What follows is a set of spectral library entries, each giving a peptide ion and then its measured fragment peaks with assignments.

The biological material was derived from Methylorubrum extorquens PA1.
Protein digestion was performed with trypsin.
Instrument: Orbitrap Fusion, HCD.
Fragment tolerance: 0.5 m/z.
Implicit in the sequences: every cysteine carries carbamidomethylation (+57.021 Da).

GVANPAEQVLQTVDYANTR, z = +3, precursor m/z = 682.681
129.23/279 [a2+]
157.02/198
169.05/83
173.18/136
175.19/127 [y1+]
185.28/103
186.12/126
242.16/77
288.33/142
325.20/144 [b4-NH3+]
342.24/108 [b4+]
426.13/125
461.21/222 [y4+]
525.37/204 [y9-H2O++]
595.86/162 [b12-H2O++]
624.34/430 [y5+]
639.52/122
646.65/84
710.42/77
739.41/999 [y6+]
740.65/246
766.28/78
767.40/89 [b8+]
807.61/104
834.93/92
836.09/83
838.37/286 [y7+]
844.90/110
849.40/125
850.39/79
866.54/196 [b9+]
867.44/110 [b9+ isotope]
923.47/133
936.63/112 [b18++ or y17-H2O++]
939.49/362 [y8+]
979.65/95 [b10+]
1015.56/79
1049.49/81
1067.61/96 [y9+]
1068.64/82 [y9+ isotope]
P(correct): 0.99

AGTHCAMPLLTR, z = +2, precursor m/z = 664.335
129.20/217 [b2+]
147.09/656
175.03/281 [y1+]
186.04/179
201.15/301
221.02/244
229.08/195
230.07/396 [b3+]
246.14/230
321.00/190
338.18/184
359.10/501
389.18/235 [y3+]
400.23/236
440.26/190
456.83/209
458.18/235
472.48/174 [y8-H2O++]
511.20/180
529.34/194
549.72/654 [y9++]
561.18/183
571.69/361
585.70/180
599.39/611 [y5+]
600.33/245 [y5+ isotope]
629.05/242 [y11++]
642.89/296
655.27/312 [precursor-H2O++]
655.96/615
729.33/394 [b7+]
730.60/266 [y6+]
753.69/345
787.29/190
801.47/563 [y7+]
802.49/224 [y7+ isotope]
912.56/640
961.62/999 [y8+]
962.52/270 [y8+ isotope]
1082.56/355
P(correct): 0.99

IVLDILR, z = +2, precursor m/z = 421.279
120.23/57
136.12/32
143.22/80
158.04/41 [y1-NH3+]
175.14/258 [y1+]
185.13/921 [a2+]
186.22/51
206.17/60
213.11/214 [b2+]
251.06/132
252.06/31
271.15/74 [y2-NH3+]
278.99/44
288.16/101 [y2+]
302.04/30
312.60/43
319.11/71
322.55/68
342.14/34
361.97/58
379.29/43
384.32/47 [y3-NH3+]
401.26/363 [y3+]
402.10/65 [y3+ isotope]
403.15/41
434.02/35
442.37/32
492.29/56
499.51/31
516.37/256 [y4+]
517.36/50 [y4+ isotope]
563.33/128
564.34/54
575.88/33
612.37/36 [y5-NH3+]
629.47/999 [y5+]
630.47/240 [y5+ isotope]
710.44/30 [y6-H2O+]
728.51/168 [y6+]
729.50/63 [y6+ isotope]
P(correct): 0.99